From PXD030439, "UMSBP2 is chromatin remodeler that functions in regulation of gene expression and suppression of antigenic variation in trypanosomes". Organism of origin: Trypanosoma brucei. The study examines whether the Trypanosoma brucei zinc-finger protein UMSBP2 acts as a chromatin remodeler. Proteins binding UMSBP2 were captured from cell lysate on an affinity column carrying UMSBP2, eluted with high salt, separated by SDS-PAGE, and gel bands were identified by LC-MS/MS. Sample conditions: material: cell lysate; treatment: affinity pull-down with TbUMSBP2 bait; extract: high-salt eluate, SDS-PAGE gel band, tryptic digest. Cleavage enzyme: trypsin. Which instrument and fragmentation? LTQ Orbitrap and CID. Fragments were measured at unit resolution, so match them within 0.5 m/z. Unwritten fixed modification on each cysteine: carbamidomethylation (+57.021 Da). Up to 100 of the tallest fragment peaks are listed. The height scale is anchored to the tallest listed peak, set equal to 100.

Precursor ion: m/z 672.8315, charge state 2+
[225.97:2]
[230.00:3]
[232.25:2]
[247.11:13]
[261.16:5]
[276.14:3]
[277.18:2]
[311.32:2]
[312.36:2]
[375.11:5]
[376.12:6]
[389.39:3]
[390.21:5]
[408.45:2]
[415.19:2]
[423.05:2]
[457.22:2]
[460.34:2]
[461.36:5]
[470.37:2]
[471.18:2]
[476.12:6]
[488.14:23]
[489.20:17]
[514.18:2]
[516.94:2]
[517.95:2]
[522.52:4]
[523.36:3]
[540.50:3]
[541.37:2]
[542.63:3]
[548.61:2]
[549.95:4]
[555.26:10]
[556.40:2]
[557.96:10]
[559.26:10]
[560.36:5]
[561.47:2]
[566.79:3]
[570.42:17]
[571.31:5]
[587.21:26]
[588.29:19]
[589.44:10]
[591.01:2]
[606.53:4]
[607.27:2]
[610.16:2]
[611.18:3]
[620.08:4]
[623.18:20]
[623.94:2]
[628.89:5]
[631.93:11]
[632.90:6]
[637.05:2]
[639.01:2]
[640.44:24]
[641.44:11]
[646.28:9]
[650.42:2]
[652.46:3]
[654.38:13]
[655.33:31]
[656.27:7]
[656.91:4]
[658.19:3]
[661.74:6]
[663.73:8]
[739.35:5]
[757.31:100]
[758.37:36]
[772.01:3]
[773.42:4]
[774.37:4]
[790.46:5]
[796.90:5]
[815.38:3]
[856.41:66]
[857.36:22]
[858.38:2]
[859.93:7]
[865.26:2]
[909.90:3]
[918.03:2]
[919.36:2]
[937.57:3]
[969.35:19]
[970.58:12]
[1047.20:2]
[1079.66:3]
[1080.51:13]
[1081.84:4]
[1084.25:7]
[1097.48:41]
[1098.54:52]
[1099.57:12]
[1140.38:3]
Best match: VM(ox)Q(deam)LVSDFFGGK, probability 0.98
Formula: C61H93N13O19S; Calculated monoisotopic mass: 1343.6431 Da; Mass error: +3.9 ppm; Matched intensity: 52%; Backbone bonds with an ion: 7 of 11; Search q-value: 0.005
Fragment matches:
247.11 b2
261.16 y3
376.12 b3
390.21 y4-H2O
489.20 b4
555.26 y5
556.40 y5 isotope
570.42 b5-H2O
588.29 b5
589.44 b5 isotope
623.18 y11 2+
658.19 b6-NH3
663.73 prec-H2O 2+
739.35 y7-H2O
757.31 y7
758.37 y7 isotope
790.46 b7
856.41 y8
857.36 y8 isotope
919.36 b8-H2O
969.35 y9
1080.51 y10-H2O
1098.54 y10
1099.57 y10 isotope